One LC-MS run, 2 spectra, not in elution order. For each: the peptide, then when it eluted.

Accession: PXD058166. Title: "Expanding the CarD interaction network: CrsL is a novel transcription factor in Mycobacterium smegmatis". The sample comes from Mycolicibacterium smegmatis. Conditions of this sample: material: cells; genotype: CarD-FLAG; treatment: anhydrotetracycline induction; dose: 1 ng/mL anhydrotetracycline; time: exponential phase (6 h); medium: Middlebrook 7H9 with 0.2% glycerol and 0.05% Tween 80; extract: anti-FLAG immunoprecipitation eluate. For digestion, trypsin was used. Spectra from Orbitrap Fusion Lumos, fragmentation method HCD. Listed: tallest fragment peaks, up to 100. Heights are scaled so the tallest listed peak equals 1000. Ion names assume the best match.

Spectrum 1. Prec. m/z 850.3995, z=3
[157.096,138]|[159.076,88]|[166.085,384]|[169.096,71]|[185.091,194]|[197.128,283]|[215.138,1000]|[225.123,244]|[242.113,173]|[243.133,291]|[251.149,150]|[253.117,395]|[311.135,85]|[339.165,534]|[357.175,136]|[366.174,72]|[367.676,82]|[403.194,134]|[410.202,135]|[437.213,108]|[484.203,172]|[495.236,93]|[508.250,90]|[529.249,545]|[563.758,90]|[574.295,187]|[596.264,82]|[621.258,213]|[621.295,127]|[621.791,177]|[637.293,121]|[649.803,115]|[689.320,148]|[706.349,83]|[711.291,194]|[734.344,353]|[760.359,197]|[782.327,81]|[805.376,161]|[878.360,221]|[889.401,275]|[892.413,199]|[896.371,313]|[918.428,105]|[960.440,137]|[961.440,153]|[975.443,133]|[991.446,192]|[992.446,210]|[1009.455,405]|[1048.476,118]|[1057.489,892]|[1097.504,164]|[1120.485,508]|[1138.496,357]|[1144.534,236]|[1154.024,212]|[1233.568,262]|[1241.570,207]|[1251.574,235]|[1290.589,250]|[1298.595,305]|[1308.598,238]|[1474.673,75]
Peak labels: y1 +F (166.085), y2 +S (253.117), y5 +HIA (574.295), y6 +D (689.320), y7 +A (760.359), y8 +E (889.401), y9 +A (960.440), y10 +P (1057.489), y10(2+) (529.249), y12 +PS (1241.570), y12(2+) (621.295), y13 +G (1298.595), y13(2+) (649.803), y14(2+) +I (706.349), y22(2+) (1154.024), b2 +EL (243.133), b3 +N (357.175), b8 (896.371), b9 +I (1009.455), b10 +E (1138.496), b11 +I (1251.574), b12 +G (1308.598), y11-H2O(2+) (563.758), b2-H2O (225.123), b3-H2O (339.165), b4-H2O (410.202), b8-H2O (878.360), b9-H2O (991.446), b10-H2O (1120.485), b11-H2O (1233.568), b12-H2O (1290.589), b14-H2O (1474.673), a2 (215.138), internal-PS-CO (157.096), internal-AS (159.076), internal-PA (169.096), internal-PS (185.091), internal-GPS (242.113), internal-HI (251.149), internal-DHI (366.174), internal-ADHI (437.213), internal-PAEAD (484.203), internal-PAEADH (621.258), y12(2+) 13C (621.791), y9 13C (961.440), b9-H2O 13C (992.446)
Suggested sequence: ELNADSEHIEIGPSPAEADHIASF
Confidence: 0.99
Recorded at 49.2 min

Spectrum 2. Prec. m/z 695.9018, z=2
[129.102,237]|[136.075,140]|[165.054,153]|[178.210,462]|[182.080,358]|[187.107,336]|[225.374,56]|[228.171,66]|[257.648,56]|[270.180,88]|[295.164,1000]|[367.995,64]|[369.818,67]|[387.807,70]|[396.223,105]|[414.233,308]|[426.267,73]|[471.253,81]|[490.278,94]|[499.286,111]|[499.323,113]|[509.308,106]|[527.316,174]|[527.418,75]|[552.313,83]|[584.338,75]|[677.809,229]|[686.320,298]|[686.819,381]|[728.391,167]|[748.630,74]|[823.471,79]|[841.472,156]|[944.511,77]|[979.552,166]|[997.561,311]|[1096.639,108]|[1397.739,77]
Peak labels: y1 +Y (182.080), y2 +L (295.164), b4 (414.233), b5 +I (527.316), b6 +G (584.338), b8 +SG (728.391), b9 +L (841.472), b11 +VG (997.561), b12 +V (1096.639), b4-H2O (396.223), b5-H2O (509.308), b9-H2O (823.471), b11-H2O (979.552), a5 (499.323), internal-GLV (270.180), immonium Y (136.075)
Suggested sequence: LATQIGSGLVGVLY
Confidence: 0.99
Recorded at 70.8 min